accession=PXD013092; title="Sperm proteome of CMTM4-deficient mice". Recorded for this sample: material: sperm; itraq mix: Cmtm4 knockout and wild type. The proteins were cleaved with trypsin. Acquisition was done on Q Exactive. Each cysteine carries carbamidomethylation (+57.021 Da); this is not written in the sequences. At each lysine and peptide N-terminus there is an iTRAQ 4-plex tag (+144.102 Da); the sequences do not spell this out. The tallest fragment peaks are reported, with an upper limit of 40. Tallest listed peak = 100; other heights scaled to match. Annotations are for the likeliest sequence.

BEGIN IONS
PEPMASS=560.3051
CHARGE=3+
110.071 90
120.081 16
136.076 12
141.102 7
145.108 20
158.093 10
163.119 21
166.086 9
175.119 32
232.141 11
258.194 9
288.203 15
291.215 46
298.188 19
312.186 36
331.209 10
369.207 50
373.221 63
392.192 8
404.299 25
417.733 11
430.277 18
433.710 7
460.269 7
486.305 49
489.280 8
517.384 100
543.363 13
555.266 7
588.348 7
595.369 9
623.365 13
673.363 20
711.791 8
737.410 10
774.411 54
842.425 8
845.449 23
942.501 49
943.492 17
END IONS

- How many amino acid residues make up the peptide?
  Residues: 14.

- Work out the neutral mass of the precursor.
  From (m/z − 1.00728) × 3 we get 1677.893 Da.

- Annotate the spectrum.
  110.07 imm(H); 145.11 whole tag; 158.09 y1-NH3; 175.12 y1; 232.14 y2; 258.19 b1; 312.19 b4(2+); 331.21 y3; 369.21 b5(2+); 373.22 b2; 417.73 b6(2+); 430.28 y4; 486.31 b3; 595.37 a4; 623.37 b4; 673.36 y6; 737.41 b5; 774.41 y7; 845.45 y8; 942.50 y9

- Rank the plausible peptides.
  IDIHNPATNEVVGR (near certain)

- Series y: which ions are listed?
  y1, y2, y3, y4, y6, y7, y8 and y9.

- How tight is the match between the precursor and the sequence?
  The theoretical value, m/z 560.3046, yields a relative error of +0.9 ppm.

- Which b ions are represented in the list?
  b1, b2, b3, b4, b5 and b6.

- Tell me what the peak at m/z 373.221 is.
  The peak at m/z 373.221 is b2: the first 2 residues (ID), charge 1+.